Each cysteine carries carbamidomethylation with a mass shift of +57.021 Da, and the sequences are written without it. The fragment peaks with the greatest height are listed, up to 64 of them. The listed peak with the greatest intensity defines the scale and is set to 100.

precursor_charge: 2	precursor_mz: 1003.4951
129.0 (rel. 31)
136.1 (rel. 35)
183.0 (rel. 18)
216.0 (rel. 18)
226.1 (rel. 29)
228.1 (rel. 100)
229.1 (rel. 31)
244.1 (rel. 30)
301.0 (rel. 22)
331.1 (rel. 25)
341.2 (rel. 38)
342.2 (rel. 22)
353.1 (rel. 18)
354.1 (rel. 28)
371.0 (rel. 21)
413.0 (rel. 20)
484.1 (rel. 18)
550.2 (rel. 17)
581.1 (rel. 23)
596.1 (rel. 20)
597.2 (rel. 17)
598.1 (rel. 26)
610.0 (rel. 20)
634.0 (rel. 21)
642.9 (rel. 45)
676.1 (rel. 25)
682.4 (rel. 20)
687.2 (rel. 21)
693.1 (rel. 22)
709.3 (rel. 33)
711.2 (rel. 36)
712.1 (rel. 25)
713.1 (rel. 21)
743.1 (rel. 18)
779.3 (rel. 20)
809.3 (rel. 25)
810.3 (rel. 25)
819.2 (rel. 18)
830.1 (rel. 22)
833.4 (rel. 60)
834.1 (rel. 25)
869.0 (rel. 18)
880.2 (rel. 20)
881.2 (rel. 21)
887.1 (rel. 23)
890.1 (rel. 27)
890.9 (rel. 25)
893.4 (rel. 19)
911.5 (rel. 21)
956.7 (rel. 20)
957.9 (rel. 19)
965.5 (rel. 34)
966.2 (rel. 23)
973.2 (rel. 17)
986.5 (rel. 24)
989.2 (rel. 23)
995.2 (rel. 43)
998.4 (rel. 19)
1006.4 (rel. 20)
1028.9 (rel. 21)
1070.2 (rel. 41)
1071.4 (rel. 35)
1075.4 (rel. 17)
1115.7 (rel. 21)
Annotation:
244.1  y2+
331.1  y3+
687.2  y6+
833.4  y16++
890.1  y17++
228.1  b2+
341.2  b3+
711.2  b7+
129.0  y1-H2O+
226.1  y2-H2O+
ID: LNLPDSAPQPNGDNELSPK (0.90)
Elemental formula: C85H136N24O32; Calculated mass: 2004.9752 Da; Mass error: +0.2 ppm; Intensity explained: 24%; Protein: Protein suppressor of forked (su(f), P25991); Location: 679-697; Protein's organism: Drosophila melanogaster; Neutral mass: 2004.976 Da

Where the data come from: Species listed for the study: Drosophila melanogaster and Homo sapiens. For digestion, trypsin was used. The spectra were recorded on Orbitrap Fusion. Fragment masses are of low resolution, good to about 0.5 m/z.